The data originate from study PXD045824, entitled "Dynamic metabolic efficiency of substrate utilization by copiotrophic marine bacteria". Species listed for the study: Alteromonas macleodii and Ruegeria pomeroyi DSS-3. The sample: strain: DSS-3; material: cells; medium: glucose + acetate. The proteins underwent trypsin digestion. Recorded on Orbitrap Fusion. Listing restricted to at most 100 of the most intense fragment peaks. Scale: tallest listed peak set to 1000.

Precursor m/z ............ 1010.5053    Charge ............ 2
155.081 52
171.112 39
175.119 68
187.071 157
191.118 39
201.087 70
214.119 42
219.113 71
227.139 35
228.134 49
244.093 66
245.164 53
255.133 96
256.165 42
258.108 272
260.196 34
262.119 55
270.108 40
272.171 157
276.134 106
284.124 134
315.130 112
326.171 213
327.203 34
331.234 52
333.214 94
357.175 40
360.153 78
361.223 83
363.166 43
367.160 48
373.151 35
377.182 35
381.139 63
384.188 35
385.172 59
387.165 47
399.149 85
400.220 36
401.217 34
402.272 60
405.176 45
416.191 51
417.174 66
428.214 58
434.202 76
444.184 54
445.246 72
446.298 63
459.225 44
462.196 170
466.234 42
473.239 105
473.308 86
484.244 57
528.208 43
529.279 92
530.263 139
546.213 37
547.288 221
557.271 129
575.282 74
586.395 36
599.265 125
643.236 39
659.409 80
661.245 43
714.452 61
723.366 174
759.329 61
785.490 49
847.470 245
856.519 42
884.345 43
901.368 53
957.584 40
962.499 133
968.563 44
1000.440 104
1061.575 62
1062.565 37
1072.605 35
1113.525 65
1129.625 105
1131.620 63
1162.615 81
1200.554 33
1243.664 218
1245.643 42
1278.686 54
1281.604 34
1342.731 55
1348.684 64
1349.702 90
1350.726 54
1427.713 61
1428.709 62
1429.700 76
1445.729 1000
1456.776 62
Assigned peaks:
  333.214 y3 +SVK
  446.298 y4 +L
  659.409 y6 +NV
  847.470 y8 +GM
  962.499 y9 +D
  1061.575 y10 +V
  1162.615 y11 +T
  1348.684 y13 +GE
  1445.729 y14 +P
  723.366 y14^2
  187.071 b2 +GE
  258.108 b3 +A
  405.176 b4 +F
  462.196 b5 +G
  575.282 b6 +I
  1427.713 y14-H2O
  1428.709 y14-NH3
  387.165 b4-H2O
  444.184 b5-H2O
  557.271 b6-H2O
  377.182 a4
  434.202 a5
  547.288 a6
  276.134 internal-AFG
  284.124 internal-PGE
  327.203 internal-NVL
  385.172 internal-PGET
  599.265 internal-PGETVD
  1429.700 y14-NH3 isotope
ID: GEAFGIPGETVDGMNVLSVK - very high, 99%
Modifications: none; Elemental formula: C88H142N22O30S; Calculated monoisotopic mass: 2018.9983 Da; Mass error: -1.1 ppm; From protein: Pyruvate dehydrogenase E1 component subunit alpha (pdhA, Q5LR89); Protein's organism: Ruegeria pomeroyi; Observed mass: 2018.996 Da
Probably mixed in: EGETFNVNGDTAAGAIAAALK/2 at m/z 1010.51, with y2 260.196, y3 331.234, y4 402.272, y5 473.308, y6 586.395, y8 714.452, y9 785.490, y12 1072.605, y13 1129.625, y14 1243.664, y15 1342.731, y16 1456.776